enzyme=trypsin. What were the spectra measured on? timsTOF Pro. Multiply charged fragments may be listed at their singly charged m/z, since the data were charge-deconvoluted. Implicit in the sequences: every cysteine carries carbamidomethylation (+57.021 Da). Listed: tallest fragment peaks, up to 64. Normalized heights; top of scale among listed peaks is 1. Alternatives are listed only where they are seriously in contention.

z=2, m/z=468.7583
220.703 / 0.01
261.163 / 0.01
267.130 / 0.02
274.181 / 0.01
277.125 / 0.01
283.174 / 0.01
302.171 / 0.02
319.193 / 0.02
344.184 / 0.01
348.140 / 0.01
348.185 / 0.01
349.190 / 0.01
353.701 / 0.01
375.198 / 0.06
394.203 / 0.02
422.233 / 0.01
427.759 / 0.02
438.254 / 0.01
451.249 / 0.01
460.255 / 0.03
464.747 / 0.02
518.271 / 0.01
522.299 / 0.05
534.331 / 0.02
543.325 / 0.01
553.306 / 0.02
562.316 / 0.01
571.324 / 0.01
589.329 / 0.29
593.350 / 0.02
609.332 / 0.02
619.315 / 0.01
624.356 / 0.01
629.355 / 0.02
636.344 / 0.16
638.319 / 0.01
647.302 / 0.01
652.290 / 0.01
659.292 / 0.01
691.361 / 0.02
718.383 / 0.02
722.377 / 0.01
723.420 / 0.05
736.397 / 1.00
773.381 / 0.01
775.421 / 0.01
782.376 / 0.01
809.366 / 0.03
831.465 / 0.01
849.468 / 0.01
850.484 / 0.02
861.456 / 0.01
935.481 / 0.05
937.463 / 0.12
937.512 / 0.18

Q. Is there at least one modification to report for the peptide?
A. Yes - hydroxyisobutyrylation on K4.

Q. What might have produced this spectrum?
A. SLFK[+86.0368]EAR
Reliability: 0.90

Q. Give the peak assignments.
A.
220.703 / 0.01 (unknown)
261.163 / 0.01 (unknown)
267.130 / 0.02 (unknown)
274.181 / 0.01 (unknown)
277.125 / 0.01 (unknown)
283.174 / 0.01 (unknown)
302.171 / 0.02 (unknown)
319.193 / 0.02 (unknown)
344.184 / 0.01 (unknown)
348.140 / 0.01 (unknown)
348.185 / 0.01 (b3)
349.190 / 0.01 (unknown)
353.701 / 0.01 (unknown)
375.198 / 0.06 (y3)
394.203 / 0.02 (unknown)
422.233 / 0.01 (unknown)
427.759 / 0.02 (unknown)
438.254 / 0.01 (unknown)
451.249 / 0.01 (unknown)
460.255 / 0.03 (unknown)
464.747 / 0.02 (unknown)
518.271 / 0.01 (unknown)
522.299 / 0.05 (unknown)
534.331 / 0.02 (unknown)
543.325 / 0.01 (unknown)
553.306 / 0.02 (unknown)
562.316 / 0.01 (b4)
571.324 / 0.01 (y4-H2O)
589.329 / 0.29 (y4)
593.350 / 0.02 (unknown)
609.332 / 0.02 (unknown)
619.315 / 0.01 (unknown)
624.356 / 0.01 (unknown)
629.355 / 0.02 (unknown)
636.344 / 0.16 (unknown)
638.319 / 0.01 (unknown)
647.302 / 0.01 (unknown)
652.290 / 0.01 (unknown)
659.292 / 0.01 (unknown)
691.361 / 0.02 (b5)
718.383 / 0.02 (y5-H2O)
722.377 / 0.01 (unknown)
723.420 / 0.05 (unknown)
736.397 / 1.00 (y5)
773.381 / 0.01 (unknown)
775.421 / 0.01 (unknown)
782.376 / 0.01 (unknown)
809.366 / 0.03 (unknown)
831.465 / 0.01 (y6-H2O)
849.468 / 0.01 (y6)
850.484 / 0.02 (unknown)
861.456 / 0.01 (unknown)
935.481 / 0.05 (unknown)
937.463 / 0.12 (unknown)
937.512 / 0.18 (unknown)

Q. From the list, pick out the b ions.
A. b3, b4 and b5.

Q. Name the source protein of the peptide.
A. Mitochondrial inner membrane m-AAA protease component paraplegin (Spg7, Q3ULF4), residues 392 to 398.

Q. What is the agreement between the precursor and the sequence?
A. The m/z calculates to 468.7611, so the error is -6.0 ppm.